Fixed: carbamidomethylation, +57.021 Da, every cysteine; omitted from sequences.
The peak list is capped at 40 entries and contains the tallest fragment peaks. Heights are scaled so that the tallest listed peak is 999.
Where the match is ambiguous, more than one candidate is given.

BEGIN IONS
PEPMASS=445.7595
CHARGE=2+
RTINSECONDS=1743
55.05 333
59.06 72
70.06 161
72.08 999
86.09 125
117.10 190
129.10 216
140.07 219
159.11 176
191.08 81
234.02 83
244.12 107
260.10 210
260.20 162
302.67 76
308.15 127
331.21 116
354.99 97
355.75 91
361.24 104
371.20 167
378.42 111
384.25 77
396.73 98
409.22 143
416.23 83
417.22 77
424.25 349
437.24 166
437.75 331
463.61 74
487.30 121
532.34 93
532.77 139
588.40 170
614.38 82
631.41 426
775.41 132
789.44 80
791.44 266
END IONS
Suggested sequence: VCVK[Carbamyl]TLK (90%)
Mods: carbamylation on K4
Elemental formula: C38H71N11O11S
Error: -1.2 ppm
Intensity explained: 38%
Bond coverage: 5 of 6
Source protein: Ubiquitin receptor RAD23 (L484_008644, W9SB85)
Observed mass: 889.504 Da
Residues whose order the peaks leave open: L6-K7
Peak identities: 72.08 is immonium V, 86.09 is immonium L/I, 260.10 is b2, 260.20 is y2, 361.24 is y3, 437.24 is p-NH3++, 532.34 is y4, 614.38 is y5-NH3, 631.41 is y5, 791.44 is y6

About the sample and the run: The sample was taken from Morus alba. The sample: material: suspension culture cells; extract: total protein, phenol extraction, tryptic digest. The digest was prepared with trypsin. MS2 spectra: CID, acquired on 6550 iFunnel Q-TOF LC/MS.